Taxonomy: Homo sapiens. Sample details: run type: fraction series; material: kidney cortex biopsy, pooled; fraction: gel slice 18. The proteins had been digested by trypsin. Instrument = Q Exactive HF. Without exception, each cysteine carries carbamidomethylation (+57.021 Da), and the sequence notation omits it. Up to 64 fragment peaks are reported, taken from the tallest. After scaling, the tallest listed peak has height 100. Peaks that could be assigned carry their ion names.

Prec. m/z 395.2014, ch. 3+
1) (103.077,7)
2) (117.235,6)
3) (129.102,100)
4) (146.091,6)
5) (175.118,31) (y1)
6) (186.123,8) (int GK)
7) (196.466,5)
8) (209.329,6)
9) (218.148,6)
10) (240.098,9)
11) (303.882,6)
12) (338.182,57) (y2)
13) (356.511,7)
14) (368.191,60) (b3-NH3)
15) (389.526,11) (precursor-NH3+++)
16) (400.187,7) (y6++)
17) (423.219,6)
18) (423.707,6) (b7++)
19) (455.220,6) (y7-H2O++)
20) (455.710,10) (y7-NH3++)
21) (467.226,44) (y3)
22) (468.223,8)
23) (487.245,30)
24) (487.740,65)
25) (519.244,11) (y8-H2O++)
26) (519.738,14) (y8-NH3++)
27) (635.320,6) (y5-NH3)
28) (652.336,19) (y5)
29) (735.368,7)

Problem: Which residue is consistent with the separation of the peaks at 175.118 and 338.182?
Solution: The distance between the peaks is 163.064, which fits the residue mass of tyrosine (Y), 163.063.

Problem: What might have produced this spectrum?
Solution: KQQM(ox)GKEYR (very high)

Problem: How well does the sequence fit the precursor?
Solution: The expected m/z is 395.2011, making the error +0.7 ppm.

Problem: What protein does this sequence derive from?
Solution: 14-3-3 protein beta/alpha (YWHAB, P31946), residues 77 to 85.